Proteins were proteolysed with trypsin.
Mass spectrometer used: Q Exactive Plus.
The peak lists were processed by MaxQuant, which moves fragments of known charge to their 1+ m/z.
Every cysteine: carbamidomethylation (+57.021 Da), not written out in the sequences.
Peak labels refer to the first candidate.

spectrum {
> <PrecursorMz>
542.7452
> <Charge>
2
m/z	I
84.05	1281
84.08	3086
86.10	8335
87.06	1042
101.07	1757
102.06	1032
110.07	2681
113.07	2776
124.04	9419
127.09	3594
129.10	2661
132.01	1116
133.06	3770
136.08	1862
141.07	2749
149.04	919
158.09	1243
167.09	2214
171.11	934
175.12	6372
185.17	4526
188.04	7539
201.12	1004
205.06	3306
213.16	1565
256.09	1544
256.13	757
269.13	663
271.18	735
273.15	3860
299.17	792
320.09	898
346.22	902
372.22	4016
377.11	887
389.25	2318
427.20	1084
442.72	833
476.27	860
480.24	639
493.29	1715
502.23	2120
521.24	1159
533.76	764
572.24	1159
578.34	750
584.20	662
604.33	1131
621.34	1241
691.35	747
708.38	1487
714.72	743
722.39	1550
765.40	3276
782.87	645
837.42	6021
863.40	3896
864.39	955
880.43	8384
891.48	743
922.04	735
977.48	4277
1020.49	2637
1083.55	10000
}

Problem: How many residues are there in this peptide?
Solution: 9 residues.

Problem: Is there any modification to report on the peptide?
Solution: Yes. To be listed: oxidation on M2 and carbamylation on K8.

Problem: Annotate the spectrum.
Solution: y1+ +R = 175.12; y2+ +K[Carbamyl] = 346.22; y3+ +F = 493.29; y4+ +Q = 621.34; y5+ +S = 708.38; y6+ +G = 765.40; y7+ +D = 880.43; b2+ +GM[Oxidation] = 205.06; b3+ +D = 320.09; b4+ +G = 377.11; y1-NH3+ = 158.09; y3-NH3+ = 476.27; y4-NH3+ = 604.33; y5-NH3+ = 691.35; y7-NH3+ = 863.40; b2-CH4SO+ = 141.07; b3-CH4SO+ = 256.09; Q-NH3 immonium = 84.05; Q immonium = 101.07

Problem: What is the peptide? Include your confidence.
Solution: GM[Oxidation]DGSQFK[Carbamyl]R
ID confidence: highly likely, 90%
Runners-up: none in contention

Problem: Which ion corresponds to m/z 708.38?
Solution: The identity of the m/z 708.38 peak is y5+: the last 5 residues (SQFKR), charge 1+.